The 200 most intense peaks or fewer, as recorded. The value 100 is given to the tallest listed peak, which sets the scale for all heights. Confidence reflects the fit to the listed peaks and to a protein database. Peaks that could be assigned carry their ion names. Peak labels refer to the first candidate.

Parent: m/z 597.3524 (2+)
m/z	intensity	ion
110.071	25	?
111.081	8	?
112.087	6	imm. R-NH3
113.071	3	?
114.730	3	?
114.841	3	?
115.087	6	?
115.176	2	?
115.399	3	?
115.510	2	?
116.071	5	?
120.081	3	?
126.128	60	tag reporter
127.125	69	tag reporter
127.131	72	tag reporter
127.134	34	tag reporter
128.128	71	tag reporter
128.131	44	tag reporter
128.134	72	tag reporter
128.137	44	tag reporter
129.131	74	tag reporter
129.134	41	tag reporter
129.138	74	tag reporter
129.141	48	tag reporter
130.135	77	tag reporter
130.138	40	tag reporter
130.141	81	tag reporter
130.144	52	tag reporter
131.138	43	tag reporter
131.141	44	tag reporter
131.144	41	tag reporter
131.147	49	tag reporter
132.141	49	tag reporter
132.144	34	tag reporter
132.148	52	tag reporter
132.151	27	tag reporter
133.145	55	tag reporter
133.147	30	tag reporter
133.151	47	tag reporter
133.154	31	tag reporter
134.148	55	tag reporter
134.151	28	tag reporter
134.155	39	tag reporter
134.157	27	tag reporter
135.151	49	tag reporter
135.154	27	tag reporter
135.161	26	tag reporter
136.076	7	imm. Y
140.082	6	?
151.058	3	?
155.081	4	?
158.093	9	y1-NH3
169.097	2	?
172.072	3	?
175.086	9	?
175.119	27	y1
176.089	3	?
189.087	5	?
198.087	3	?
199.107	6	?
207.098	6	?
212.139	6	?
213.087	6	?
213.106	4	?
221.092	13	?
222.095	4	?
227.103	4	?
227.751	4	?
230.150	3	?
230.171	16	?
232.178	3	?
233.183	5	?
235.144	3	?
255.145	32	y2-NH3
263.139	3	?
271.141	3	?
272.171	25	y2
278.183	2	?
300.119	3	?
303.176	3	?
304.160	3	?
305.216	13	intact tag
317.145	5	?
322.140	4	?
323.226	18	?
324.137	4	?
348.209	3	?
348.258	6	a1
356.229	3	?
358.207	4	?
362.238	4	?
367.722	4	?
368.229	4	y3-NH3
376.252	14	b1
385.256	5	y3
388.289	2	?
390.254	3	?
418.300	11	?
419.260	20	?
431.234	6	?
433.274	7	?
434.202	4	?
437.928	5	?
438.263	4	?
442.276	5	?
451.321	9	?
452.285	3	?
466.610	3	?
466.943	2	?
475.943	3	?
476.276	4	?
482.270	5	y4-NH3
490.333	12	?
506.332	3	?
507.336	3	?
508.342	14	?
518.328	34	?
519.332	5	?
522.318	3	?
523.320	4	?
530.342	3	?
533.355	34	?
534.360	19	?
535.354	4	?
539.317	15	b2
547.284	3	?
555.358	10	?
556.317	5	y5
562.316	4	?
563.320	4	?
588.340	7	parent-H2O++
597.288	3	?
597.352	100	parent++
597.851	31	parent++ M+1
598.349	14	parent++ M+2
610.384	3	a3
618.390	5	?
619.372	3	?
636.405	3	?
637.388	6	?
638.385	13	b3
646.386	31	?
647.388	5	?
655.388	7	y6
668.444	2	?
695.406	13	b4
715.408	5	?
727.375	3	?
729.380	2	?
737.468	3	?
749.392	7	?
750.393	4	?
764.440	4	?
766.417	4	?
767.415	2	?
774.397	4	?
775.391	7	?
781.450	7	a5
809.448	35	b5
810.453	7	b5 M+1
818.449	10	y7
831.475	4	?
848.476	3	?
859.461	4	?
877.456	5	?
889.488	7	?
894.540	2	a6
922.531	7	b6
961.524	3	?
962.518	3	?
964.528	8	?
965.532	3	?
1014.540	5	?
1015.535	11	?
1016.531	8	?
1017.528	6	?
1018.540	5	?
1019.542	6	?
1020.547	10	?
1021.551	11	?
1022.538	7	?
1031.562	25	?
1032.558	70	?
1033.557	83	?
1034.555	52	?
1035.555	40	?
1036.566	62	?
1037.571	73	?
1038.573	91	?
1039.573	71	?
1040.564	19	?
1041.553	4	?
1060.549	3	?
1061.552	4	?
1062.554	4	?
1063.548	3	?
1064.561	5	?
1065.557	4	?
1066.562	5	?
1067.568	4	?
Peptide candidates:
1. (+304.21)-AYVGNLPR, 99%
Modifications: a TMTpro tag on the N-terminus; Molecular formula: C48[13C]7H89N13[15N]2O14; Calculated mass: 1192.6889 Da; Precursor error: +1.1 ppm; Cleavages seen: 7 of 7; Source protein: Ubiquitin carboxyl-terminal hydrolase 13 (USP13, Q92995); Species: Homo sapiens; Order not shown by the fragments: none

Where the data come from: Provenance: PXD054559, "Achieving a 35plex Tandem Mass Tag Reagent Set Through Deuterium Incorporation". The sample was taken from Homo sapiens. Protein cleavage by trypsin. Frag. method: HCD.